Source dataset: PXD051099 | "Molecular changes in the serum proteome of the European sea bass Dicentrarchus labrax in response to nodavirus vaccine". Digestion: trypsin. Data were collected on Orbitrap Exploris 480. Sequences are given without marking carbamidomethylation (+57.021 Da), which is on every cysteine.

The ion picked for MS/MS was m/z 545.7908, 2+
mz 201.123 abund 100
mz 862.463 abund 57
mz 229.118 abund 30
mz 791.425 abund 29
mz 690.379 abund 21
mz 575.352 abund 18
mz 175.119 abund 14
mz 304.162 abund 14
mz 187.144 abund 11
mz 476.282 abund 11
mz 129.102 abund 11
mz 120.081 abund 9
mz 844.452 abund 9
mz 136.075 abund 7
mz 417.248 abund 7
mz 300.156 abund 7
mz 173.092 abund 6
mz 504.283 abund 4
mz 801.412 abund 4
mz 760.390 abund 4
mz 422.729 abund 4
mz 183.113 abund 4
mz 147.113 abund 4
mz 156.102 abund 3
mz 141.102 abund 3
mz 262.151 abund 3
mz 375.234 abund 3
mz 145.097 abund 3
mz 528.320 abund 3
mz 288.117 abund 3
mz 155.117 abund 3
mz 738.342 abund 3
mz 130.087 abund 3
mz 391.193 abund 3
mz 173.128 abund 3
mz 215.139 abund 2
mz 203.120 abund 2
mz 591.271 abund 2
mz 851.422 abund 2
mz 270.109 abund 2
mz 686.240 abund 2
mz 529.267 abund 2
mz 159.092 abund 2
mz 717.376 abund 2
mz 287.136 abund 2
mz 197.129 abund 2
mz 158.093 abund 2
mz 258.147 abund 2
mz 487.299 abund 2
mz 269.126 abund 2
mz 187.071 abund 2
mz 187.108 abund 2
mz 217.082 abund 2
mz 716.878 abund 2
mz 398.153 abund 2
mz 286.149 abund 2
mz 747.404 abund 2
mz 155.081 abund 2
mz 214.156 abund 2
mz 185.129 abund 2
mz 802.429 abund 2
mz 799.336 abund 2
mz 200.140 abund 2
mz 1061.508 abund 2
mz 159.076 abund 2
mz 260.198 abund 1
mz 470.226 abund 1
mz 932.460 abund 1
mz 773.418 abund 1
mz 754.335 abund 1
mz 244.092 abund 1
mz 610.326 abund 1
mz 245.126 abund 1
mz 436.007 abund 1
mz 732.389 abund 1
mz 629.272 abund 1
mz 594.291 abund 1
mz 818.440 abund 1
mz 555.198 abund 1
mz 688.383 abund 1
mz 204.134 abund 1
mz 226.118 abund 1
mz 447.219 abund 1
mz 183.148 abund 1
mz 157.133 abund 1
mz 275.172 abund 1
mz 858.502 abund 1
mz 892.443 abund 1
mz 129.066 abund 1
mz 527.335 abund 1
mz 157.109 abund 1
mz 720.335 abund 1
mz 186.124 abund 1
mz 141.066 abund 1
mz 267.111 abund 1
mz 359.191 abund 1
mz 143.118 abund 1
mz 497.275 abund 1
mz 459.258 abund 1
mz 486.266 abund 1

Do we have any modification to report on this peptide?
No, there is none to report.

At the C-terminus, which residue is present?
It is arginine (R).

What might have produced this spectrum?
* DIATDVTLSR [very high, 99%]

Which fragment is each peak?
175.119 -> y1 | 262.151 -> y2 | 375.234 -> y3 | 476.282 -> y4 | 575.352 -> y5 | 690.379 -> y6 | 791.425 -> y7 | 862.463 -> y8 | 229.118 -> b2 | 300.156 -> b3 | 157.109 -> y1-18 | 158.093 -> y1-17 | 245.126 -> y2-17 | 459.258 -> y4-17 | 773.418 -> y7-18 | 844.452 -> y8-18 | 422.729 -> y8-18^2 | 201.123 -> a2 | 145.097 -> int AT-28 | 155.081 -> int AT-18 | 157.133 -> int IA-28 | 173.092 -> int AT | 185.129 -> int IA | 187.144 -> int TL-28 | 197.129 -> int TL-18 | 215.139 -> int TL | 217.082 -> int TD | 270.109 -> int ATD-18 | 288.117 -> int ATD

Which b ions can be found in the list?
b2 and b3.

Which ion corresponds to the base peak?
The peak at m/z 201.123 belongs to a2, i.e. the first 2 residues (DI), charge 1+, minus CO.

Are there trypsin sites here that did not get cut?
It has none.

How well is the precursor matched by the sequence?
Against the calculated m/z of 545.7906, the error is +0.4 ppm.